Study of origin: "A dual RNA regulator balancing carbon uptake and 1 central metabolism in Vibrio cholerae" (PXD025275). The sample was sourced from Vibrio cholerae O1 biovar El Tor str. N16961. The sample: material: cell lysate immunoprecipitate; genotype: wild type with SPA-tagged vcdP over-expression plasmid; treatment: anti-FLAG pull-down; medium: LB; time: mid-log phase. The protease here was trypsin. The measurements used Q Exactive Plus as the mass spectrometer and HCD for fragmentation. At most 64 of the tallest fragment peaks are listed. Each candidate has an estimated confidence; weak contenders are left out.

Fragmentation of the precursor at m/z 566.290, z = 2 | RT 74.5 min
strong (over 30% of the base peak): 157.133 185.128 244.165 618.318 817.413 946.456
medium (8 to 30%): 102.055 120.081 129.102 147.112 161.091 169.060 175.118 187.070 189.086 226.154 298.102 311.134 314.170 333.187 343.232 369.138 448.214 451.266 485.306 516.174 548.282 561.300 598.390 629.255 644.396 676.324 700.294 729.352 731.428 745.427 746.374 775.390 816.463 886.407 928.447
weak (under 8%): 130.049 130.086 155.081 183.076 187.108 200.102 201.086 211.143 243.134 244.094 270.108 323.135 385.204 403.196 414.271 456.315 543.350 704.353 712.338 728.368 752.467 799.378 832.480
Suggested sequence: EGEAM[+15.9949]LAAVPK (prob. 0.99)
Mods: oxidation on M5 | Chemical formula: C48H82N12O17S | Intensity explained: 35% | Backbone bonds with an ion: 9 of 10 | Organism: Vibrio cholerae | Order taken from the database: E1-G2
Peak assignments: y2 244.17; b5-18 516.17; b4-18 369.14; y1 147.11; y6 598.39; a1 102.06; b3-18 298.10; y1-18 129.10; y5 485.31; y3 343.23; y2-18 226.15; b6-18 629.26; y7 745.43; b7-18 700.29; b2-18 169.06; y8 816.46; b2 187.07; y4 414.27; y1-17 130.09; y8-64 752.47; int(AM[+15.9949]LA) 403.20